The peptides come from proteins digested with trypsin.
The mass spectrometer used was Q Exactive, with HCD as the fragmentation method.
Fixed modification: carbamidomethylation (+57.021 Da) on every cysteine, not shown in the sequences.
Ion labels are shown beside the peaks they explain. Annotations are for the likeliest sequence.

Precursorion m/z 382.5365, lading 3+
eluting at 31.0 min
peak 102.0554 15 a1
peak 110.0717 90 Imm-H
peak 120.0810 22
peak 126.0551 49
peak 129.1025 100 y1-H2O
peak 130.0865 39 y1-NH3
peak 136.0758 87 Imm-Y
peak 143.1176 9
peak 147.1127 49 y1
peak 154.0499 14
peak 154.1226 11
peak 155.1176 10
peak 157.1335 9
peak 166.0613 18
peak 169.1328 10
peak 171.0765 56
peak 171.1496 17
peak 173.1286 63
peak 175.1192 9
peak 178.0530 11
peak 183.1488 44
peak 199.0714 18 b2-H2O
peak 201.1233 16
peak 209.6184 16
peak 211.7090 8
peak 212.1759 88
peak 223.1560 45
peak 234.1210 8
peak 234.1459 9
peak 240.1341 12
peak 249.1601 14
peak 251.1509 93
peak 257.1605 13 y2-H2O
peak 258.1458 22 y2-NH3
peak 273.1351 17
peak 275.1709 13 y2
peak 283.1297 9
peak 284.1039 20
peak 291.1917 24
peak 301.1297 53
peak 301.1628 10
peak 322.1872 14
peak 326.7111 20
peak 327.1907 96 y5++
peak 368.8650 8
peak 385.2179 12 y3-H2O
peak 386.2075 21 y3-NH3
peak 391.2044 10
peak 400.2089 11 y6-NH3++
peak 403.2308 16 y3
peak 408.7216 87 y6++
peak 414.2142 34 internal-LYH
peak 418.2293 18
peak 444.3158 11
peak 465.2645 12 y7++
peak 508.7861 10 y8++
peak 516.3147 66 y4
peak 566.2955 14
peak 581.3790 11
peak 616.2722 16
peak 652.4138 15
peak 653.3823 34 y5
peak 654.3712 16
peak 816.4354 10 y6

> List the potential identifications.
{"ESLYHLQQK": 0.99}
Likely co-fragmented peptide: IAHLALK/2 at m/z 383.25, with b3 322.1872, y4 444.3158, y5 581.3790, y6 652.4138